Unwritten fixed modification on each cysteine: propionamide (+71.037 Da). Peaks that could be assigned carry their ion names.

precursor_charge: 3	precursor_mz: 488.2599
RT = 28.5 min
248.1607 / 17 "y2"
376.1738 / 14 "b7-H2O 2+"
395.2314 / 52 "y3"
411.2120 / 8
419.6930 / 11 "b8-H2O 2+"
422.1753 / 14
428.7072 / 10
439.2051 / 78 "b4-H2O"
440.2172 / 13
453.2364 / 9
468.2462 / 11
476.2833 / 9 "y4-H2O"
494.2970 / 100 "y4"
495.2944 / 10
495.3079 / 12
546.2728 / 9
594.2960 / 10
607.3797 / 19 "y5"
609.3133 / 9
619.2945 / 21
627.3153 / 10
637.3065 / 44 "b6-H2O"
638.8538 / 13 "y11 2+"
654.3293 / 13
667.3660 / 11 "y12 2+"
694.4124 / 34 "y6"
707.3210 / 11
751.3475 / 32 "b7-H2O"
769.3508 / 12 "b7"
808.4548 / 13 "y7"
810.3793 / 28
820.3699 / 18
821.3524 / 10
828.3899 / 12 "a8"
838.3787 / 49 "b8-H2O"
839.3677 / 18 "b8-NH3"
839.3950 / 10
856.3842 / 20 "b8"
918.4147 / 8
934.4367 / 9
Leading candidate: EGNRPTNSIVFTK
How sure: confident, 99%
Modified residues: none; Chemical formula: C63H103N19O21; Precursor mass error: +0.2 ppm; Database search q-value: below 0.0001; Protein: Glucose-6-phosphate isomerase (GPI, P06744); Protein's organism: Homo sapiens; Termini: one end was not made by the enzyme; Order not shown by the fragments: N3-T6, T12-K13

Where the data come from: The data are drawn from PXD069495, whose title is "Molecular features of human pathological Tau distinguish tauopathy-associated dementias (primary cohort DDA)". Derived from Homo sapiens. Experimental condition: material: cerebral cortex; clinical group: Alzheimer disease; extract: sarkosyl-insoluble fraction. Digestion enzyme: trypsin. Tandem mass spectra were obtained on timsTOF Pro.